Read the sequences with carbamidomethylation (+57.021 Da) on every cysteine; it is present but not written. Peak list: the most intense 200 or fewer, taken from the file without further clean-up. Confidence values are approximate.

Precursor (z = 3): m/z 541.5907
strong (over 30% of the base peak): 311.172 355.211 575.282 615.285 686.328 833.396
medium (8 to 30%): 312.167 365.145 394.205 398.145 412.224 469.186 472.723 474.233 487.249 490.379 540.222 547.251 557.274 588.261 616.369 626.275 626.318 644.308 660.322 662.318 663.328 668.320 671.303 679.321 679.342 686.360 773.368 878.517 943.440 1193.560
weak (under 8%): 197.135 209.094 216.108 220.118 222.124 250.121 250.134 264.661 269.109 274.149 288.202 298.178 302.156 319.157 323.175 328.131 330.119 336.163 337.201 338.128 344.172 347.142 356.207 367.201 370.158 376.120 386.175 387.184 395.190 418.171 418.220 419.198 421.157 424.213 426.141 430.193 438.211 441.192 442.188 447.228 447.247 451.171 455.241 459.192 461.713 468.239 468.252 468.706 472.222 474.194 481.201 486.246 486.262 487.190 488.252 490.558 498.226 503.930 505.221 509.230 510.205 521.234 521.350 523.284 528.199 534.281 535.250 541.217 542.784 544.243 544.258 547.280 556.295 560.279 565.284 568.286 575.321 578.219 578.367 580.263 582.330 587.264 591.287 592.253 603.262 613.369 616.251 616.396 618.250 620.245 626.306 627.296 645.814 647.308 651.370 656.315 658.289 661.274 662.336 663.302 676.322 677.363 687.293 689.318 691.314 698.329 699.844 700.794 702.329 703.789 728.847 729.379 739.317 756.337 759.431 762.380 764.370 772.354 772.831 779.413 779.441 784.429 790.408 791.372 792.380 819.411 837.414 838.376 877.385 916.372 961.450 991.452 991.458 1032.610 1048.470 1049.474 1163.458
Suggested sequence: TPVNYSQFAEMHAK (confident, 99%)
Modifications: none
Error: -3.5 ppm
Observed mass: 1621.750 Da
Fragment ions:
686.328: y6
615.285: y5
833.396: y7
311.172: PVN internal
575.282: b5
355.211: y3
644.308: b6-18
412.224: b4
668.320: y6-18
469.186: AEMH internal
1193.560: y10-18
943.440: y8-18
662.318: b6
365.145: NYS internal
557.274: b5-18
474.233: PVNY internal
472.723: y8-17^2
394.205: b4-18
486.246: y4
991.452: b9-17
468.239: y4-18
663.302: y11^2
395.190: b4-17
772.354: b7-18
961.450: y8
1048.470: y9
472.222: y8-18^2
269.109: MH internal
337.201: y3-18
298.178: b3

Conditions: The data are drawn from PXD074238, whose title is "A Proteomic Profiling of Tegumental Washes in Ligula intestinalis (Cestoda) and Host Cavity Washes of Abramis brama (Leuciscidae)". Digestion protease: trypsin. Tandem mass spectra were obtained on timsTOF Pro.